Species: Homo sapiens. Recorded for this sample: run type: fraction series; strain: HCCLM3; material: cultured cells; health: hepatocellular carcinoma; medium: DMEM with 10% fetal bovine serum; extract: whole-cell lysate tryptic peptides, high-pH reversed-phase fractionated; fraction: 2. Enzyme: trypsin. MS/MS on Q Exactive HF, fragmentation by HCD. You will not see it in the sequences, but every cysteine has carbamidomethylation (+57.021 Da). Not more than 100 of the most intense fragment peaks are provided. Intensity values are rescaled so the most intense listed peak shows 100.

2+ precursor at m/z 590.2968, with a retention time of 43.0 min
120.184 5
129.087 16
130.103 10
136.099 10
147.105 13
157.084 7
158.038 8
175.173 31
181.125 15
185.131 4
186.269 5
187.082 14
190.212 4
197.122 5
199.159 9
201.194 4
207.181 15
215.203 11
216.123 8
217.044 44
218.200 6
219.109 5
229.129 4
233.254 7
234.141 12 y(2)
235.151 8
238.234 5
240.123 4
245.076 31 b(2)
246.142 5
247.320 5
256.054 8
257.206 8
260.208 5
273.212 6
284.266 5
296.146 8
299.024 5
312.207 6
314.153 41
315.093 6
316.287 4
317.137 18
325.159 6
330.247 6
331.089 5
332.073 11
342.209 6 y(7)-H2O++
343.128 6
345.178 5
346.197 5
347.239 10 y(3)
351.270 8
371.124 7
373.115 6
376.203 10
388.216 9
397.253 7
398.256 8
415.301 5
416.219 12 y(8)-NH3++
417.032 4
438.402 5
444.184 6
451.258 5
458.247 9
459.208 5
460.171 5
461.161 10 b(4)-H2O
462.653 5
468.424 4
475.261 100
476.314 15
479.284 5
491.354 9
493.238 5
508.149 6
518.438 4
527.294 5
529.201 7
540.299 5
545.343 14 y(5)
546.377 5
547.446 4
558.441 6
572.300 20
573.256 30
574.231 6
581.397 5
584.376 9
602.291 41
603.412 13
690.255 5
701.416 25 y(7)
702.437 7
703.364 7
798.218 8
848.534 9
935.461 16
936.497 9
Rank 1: DESFVGPTLSK [0.90]
Chemical formula: C52H82N12O19; Monoisotopic mass: 1178.5819 Da; Mass error: -2.4 ppm; Share of listed intensity explained: 11%; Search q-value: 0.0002; Protein: Angiogenic factor with G patch and FHA domains 1 (AGGF1, Q8N302); Position in protein: 541-551; Species: Homo sapiens; Order taken from the database: D1-E2, S3-F4, V5-G6, P7-T8, S10-K11